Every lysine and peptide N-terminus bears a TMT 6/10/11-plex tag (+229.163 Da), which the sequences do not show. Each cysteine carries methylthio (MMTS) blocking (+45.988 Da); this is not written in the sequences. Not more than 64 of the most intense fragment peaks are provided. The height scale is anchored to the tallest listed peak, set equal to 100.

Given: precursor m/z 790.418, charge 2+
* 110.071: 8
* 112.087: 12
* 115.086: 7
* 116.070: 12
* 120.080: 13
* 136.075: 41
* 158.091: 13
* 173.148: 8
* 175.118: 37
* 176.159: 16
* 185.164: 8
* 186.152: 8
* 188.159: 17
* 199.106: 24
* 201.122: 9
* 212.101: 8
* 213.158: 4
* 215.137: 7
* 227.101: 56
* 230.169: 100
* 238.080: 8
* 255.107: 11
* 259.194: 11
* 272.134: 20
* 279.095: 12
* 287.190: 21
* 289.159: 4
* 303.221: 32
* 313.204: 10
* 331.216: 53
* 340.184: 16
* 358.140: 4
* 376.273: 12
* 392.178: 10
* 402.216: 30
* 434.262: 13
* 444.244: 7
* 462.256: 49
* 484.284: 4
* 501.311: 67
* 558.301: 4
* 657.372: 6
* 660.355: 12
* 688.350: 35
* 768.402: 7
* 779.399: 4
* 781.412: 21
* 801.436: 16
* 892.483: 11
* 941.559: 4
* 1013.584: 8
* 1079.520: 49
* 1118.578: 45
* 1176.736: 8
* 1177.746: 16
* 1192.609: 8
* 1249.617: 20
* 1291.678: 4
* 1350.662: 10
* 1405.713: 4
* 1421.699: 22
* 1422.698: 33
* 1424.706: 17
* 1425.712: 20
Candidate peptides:
#1 TMPELYDLVNR [very strong, 99%]
Modifications: only the fixed ones
Molecular formula: C67[13C]4H115N16[15N]O21S
Calculated monoisotopic mass: 1578.8279 Da
Bonds covered: 8 of 10
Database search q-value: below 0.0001
Source protein: Tissue alpha-L-fucosidase (Fuca1, P17164)
Species: Rattus norvegicus
Precursor neutral mass: 1578.821 Da
Annotation:
* 110.071: 8 [none]
* 112.087: 12 [R-NH3 immonium]
* 115.086: 7 [none]
* 116.070: 12 [none]
* 120.080: 13 [none]
* 136.075: 41 [Y immonium]
* 158.091: 13 [y1-NH3]
* 173.148: 8 [none]
* 175.118: 37 [y1]
* 176.159: 16 [none]
* 185.164: 8 [internal LV-CO]
* 186.152: 8 [none]
* 188.159: 17 [none]
* 199.106: 24 [internal PE-CO]
* 201.122: 9 [none]
* 212.101: 8 [none]
* 213.158: 4 [internal LV]
* 215.137: 7 [none]
* 227.101: 56 [internal PE]
* 230.169: 100 [intact tag]
* 238.080: 8 [none]
* 255.107: 11 [none]
* 259.194: 11 [none]
* 272.134: 20 [y2-NH3]
* 279.095: 12 [internal YD]
* 287.190: 21 [none]
* 289.159: 4 [y2]
* 303.221: 32 [a1]
* 313.204: 10 [none]
* 331.216: 53 [b1]
* 340.184: 16 [internal PEL]
* 358.140: 4 [internal MPE]
* 376.273: 12 [none]
* 392.178: 10 [internal LYD]
* 402.216: 30 [none]
* 434.262: 13 [a2]
* 444.244: 7 [b2-H2O]
* 462.256: 49 [b2]
* 484.284: 4 [y4-NH3]
* 501.311: 67 [y4]
* 558.301: 4 [none]
* 657.372: 6 [none]
* 660.355: 12 [a4]
* 688.350: 35 [b4]
* 768.402: 7 [none]
* 779.399: 4 [y6]
* 781.412: 21 [p-H2O 2+]
* 801.436: 16 [b5]
* 892.483: 11 [y7]
* 941.559: 4 [none]
* 1013.584: 8 [none]
* 1079.520: 49 [b7]
* 1118.578: 45 [y9]
* 1176.736: 8 [none]
* 1177.746: 16 [none]
* 1192.609: 8 [b8]
* 1249.617: 20 [y10]
* 1291.678: 4 [b9]
* 1350.662: 10 [none]
* 1405.713: 4 [b10]
* 1421.699: 22 [none]
* 1422.698: 33 [none]
* 1424.706: 17 [none]
* 1425.712: 20 [none]

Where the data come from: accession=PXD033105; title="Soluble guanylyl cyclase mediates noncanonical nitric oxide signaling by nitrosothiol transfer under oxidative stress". Organisms in this study: Mus musculus and Rattus norvegicus. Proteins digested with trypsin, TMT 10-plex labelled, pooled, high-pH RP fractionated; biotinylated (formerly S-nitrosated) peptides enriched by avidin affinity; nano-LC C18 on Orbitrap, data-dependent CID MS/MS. Proteins were cut into peptides with trypsin. Spectra from Q Exactive HF.